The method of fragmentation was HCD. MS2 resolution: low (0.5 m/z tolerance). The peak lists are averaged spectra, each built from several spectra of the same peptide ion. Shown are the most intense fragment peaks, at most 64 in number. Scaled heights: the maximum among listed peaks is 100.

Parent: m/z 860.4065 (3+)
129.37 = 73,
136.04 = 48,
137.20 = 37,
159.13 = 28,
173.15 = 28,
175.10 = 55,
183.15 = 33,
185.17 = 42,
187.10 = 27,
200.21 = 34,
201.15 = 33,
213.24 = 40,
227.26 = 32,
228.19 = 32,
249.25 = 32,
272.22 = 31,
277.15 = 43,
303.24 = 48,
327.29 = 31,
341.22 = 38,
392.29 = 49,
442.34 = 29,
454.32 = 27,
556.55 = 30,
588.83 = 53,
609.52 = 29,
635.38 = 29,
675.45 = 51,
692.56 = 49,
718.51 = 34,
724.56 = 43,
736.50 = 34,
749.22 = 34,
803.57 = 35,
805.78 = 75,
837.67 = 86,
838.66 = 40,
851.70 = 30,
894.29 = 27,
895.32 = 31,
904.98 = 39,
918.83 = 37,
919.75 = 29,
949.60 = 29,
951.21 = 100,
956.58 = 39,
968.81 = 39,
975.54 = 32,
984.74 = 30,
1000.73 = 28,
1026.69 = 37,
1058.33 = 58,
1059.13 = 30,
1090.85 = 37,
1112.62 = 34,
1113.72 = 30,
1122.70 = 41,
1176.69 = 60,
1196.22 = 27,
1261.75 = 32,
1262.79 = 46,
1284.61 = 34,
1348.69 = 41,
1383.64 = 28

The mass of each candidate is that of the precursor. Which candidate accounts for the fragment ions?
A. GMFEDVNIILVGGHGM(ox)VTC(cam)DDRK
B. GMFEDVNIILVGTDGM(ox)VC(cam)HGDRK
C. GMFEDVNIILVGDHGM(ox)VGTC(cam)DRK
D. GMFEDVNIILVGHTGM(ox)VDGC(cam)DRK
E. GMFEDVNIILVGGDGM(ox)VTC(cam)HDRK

Chosen: C (GMFEDVNIILVGDHGM(ox)VGTC(cam)DRK).

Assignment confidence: 0.99
Assignments:
303.24: y2
736.50: y6
1176.69: y10
1348.69: y12
724.56: y13^2+
837.67: y15^2+
894.29: y16^2+
1000.73: y18^2+
1058.33: y19^2+
1122.70: y20^2+
1196.22: y21^2+
1261.75: y22^2+
951.21: y17^2+ or b18^2+